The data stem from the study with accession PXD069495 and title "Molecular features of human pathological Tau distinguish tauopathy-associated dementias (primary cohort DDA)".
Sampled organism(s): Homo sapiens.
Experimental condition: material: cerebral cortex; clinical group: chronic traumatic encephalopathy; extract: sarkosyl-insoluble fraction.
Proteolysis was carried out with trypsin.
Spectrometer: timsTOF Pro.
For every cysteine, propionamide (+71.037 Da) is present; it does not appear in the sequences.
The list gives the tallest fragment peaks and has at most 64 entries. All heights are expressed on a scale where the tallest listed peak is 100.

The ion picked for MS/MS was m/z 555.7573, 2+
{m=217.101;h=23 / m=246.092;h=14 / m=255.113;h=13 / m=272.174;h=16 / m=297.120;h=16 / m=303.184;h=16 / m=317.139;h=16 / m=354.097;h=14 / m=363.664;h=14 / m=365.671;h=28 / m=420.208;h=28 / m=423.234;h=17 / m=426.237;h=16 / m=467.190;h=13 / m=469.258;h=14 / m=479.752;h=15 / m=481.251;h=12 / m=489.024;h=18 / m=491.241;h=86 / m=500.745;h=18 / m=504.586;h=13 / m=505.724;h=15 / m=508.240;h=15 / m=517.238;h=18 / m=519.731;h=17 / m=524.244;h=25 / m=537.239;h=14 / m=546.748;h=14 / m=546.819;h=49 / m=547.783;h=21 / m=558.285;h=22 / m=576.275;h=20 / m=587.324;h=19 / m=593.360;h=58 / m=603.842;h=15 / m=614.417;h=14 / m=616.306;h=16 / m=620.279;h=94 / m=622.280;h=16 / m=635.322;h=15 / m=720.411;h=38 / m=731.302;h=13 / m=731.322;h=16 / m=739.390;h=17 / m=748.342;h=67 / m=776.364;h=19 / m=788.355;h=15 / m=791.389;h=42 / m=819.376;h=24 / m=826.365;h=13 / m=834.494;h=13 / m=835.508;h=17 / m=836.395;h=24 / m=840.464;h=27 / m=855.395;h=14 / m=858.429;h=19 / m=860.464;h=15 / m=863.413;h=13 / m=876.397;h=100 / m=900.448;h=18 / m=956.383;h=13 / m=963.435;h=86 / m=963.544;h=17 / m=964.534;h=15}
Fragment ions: {"y8": 876.397, "b6": 620.279, "y4": 491.241, "y9": 963.435, "y6": 748.342, "y3": 420.208, "y6-H2O 2+": 365.671, "y7": 819.376, "b2-H2O": 217.101, "y6-NH3": 731.322, "precursor-H2O 2+": 546.748}
Possible sequences:
1. FSGAQEACAR (prob. 0.99)
Mods: only the fixed ones; Molecular formula: C45H71N15O16S; Calculated mass: 1109.4924 Da; Matched intensity: 37%; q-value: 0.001; Species: Homo sapiens; Neutral mass: 1109.500 Da; Order not shown by the fragments: Q5-E6, C8-R10